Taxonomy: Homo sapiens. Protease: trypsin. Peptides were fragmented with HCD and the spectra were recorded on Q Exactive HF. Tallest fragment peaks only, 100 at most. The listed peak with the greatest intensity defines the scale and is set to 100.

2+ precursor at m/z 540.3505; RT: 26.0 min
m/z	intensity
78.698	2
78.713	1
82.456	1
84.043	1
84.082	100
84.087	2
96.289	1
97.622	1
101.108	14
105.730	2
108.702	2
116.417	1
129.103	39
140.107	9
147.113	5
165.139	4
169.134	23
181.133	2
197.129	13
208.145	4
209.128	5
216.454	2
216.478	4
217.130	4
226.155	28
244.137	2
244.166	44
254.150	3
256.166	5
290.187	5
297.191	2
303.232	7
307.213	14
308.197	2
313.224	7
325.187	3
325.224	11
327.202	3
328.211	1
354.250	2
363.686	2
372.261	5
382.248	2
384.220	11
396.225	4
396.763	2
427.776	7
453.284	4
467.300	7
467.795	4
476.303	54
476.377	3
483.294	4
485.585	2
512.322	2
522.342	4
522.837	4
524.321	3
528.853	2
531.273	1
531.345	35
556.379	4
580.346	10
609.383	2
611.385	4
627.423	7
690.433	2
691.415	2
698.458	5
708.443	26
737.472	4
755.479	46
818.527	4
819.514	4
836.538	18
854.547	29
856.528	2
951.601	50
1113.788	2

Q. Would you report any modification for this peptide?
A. Yes, the peptide bears propionylation on K7.

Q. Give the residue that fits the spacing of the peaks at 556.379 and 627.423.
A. Observed difference: 71.044. Matching residue: alanine (A). Residue mass: 71.037.

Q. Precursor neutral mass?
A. It is 1078.686 Da, since (m/z − 1.00728) × 2 gives that value.

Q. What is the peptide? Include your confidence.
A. KPVGAAK(prop)KPK
Posterior probability: 90%

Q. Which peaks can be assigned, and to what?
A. [(84.082, "immonium K-NH3"), (101.108, "a1"), (129.103, "y1-H2O"), (147.113, "y1"), (169.134, "int. PV-CO"), (197.129, "int. PV"), (208.145, "b2-H2O"), (209.128, "b2-NH3"), (226.155, "b2"), (244.166, "y2"), (254.150, "b6-NH3++"), (256.166, "int. AK(prop)"), (307.213, "b3-H2O"), (308.197, "b3-NH3"), (313.224, "int. K(prop)K"), (325.187, "int. PVGA"), (325.224, "b3"), (327.202, "int. AAK(prop)"), (354.250, "y3-H2O"), (372.261, "y3"), (382.248, "b4"), (396.225, "int. PVGAA"), (427.776, "y8++"), (453.284, "b5"), (467.300, "b9++"), (467.795, "y9-NH3++"), (476.303, "y9++"), (524.321, "b6"), (531.345, "prec-H2O++"), (556.379, "y4"), (580.346, "int. PVGAAK(prop)"), (627.423, "y5"), (690.433, "b7-H2O"), (691.415, "b7-NH3"), (698.458, "y6"), (708.443, "b7"), (755.479, "y7"), (818.527, "b8-H2O"), (819.514, "b8-NH3"), (836.538, "b8"), (854.547, "y8"), (951.601, "y9")]